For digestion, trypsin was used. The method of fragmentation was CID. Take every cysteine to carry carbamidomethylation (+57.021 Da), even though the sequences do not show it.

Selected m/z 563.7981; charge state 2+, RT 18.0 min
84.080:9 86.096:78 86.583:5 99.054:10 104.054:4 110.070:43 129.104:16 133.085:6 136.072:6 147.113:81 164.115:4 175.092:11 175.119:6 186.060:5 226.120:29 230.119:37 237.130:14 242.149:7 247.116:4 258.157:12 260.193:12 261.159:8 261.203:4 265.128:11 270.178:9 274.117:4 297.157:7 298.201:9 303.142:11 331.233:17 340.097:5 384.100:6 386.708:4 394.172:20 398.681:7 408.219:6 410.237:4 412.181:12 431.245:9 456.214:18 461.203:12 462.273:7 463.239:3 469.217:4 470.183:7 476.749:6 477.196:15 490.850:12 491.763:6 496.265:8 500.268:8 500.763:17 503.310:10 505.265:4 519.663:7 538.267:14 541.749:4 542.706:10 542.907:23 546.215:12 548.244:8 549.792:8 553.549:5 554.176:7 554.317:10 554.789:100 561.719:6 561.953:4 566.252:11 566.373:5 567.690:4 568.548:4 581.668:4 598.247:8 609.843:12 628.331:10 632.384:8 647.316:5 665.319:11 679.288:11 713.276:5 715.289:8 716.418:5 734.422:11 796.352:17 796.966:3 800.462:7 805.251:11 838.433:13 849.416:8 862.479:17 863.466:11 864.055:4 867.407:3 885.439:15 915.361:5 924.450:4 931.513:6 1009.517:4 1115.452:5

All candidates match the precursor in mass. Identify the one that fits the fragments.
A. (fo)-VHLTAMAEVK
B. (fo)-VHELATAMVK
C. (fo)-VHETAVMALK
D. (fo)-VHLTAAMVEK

C: (fo)-VHETAVMALK.

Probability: 90%
Identified fragments: Imm-K-17 at 84.080; Imm-L/I at 86.096; Imm-M at 104.054; Imm-H at 110.070; y1-18 at 129.104; y1 at 147.113; a2 at 237.130; b2-18 at 247.116; y2 at 260.193; b2 at 265.128; y3 at 331.233; b3 at 394.172; b7^2+ at 398.681; y4 at 462.273; y9-17^2+ at 491.763; y9^2+ at 500.268; b5-18 at 548.244; parent-18^2+ at 554.789; b5 at 566.252; y6 at 632.384; b6-18 at 647.316; b6 at 665.319; b7 at 796.352; y8 at 862.479; b8 at 867.407